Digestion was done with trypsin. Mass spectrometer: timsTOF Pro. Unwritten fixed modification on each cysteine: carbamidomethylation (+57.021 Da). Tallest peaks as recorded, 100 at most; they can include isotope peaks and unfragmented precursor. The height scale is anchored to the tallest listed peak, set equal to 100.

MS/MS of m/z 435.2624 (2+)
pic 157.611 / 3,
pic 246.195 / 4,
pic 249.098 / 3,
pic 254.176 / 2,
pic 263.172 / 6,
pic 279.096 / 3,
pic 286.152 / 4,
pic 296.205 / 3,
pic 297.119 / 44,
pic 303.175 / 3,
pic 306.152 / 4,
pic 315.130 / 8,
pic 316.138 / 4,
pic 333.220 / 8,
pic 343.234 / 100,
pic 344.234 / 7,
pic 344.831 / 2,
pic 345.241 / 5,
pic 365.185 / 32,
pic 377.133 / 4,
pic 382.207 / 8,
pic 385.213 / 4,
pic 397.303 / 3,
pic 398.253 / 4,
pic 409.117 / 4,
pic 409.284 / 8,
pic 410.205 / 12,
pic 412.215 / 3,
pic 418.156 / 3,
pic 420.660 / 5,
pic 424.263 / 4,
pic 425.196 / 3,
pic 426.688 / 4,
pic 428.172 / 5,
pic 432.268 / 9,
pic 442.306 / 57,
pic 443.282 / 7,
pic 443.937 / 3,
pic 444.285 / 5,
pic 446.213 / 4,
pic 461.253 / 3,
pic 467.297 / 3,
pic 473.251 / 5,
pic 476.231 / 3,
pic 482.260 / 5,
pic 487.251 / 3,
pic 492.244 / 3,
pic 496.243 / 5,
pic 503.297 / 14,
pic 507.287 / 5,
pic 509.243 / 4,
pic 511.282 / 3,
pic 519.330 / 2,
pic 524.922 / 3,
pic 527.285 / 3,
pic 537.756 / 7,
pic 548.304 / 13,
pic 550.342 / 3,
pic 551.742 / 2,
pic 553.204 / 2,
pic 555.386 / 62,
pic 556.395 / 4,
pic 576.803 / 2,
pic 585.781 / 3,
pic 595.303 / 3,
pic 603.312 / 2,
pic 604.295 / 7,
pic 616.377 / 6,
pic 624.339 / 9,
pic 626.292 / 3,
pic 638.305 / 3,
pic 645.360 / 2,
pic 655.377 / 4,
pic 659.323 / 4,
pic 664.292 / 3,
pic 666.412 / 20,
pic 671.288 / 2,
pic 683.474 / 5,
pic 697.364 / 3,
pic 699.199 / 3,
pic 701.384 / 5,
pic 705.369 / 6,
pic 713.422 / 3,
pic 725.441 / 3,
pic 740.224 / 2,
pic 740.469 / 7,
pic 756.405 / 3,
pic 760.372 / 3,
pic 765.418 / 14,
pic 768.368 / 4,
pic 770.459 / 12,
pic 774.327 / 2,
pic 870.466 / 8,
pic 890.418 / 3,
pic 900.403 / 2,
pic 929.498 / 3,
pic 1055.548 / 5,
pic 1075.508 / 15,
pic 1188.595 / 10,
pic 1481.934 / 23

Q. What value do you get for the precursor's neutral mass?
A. Result 868.510 Da; calc: (m/z − 1.00728) × 2.

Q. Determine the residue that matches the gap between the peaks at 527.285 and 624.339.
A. Gap: 97.054 | Match: proline (P) | Residue mass: 97.053

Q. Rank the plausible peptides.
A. EGQIVPVK
Reliability: 98%

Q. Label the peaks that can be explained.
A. y3 at 343.234; y4 at 442.306; y5 at 555.386; y7 at 740.469; b3 at 315.130; b5 at 527.285; b6 at 624.339; y6-NH3 at 666.412; b3-H2O at 297.119; b4-H2O at 410.205; internal-IVPV at 409.284; y3 isotope at 344.234

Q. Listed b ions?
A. b3, b5 and b6.

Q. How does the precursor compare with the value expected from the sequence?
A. The error is +9.7 ppm, given a calculated m/z of 435.2582.